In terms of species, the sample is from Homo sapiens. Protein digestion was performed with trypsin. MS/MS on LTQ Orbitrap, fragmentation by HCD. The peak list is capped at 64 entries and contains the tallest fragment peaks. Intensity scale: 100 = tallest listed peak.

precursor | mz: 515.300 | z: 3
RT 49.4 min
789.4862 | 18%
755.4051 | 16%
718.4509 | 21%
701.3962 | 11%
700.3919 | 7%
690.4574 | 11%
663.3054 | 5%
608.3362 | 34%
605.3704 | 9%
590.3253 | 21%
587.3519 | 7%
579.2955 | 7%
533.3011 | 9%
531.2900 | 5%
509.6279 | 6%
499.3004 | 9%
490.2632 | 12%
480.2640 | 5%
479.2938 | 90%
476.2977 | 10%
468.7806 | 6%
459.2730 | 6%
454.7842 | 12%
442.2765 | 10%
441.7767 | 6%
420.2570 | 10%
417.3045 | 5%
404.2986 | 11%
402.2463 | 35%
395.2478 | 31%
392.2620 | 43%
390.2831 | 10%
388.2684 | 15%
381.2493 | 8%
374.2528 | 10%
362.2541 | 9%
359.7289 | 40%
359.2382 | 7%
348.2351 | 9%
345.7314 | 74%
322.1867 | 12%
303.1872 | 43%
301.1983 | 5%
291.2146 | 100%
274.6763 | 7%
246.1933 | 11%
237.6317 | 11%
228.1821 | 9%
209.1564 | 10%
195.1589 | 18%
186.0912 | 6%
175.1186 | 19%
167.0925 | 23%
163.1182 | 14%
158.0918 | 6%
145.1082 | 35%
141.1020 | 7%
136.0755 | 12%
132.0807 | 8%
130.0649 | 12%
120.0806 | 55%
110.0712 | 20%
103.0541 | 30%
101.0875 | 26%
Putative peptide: [iTRAQ4plex]-K[iTRAQ4plex]MGLAFESTK[iTRAQ4plex] (confidence 99%)
PTMs: an iTRAQ 4-plex tag on the N-terminus, an iTRAQ 4-plex tag on K1 and an iTRAQ 4-plex tag on K10
Molecular formula: C61[13C]9H118N15[15N]3O18S
Calculated monoisotopic mass: 1542.8805 Da
Backbone bonds with an ion: 9 of 9
Protein match: Apolipoprotein B-100 (APOB, P04114)
Position in protein: 305-314
Species: Homo sapiens
What each peak is: 291.2146 y1; 479.2938 y3; 120.0806 F immonium; 303.1872 b3++; 392.2620 y2; 359.7289 b4++; 145.1082 cleaved tag; 608.3362 y4; 395.2478 b5++; 718.4509 b4; 590.3253 y4-H2O; 789.4862 b5; 755.4051 y5; 490.2632 y8-NH3++; 690.4574 a4; 209.1564 b1++; 374.2528 y2-H2O; 605.3704 b3; 533.3011 b7++; 587.3519 b3-H2O; 274.6763 b2++; 468.7806 b6++; 509.6279 precursor-NH3+++; 417.3045 b1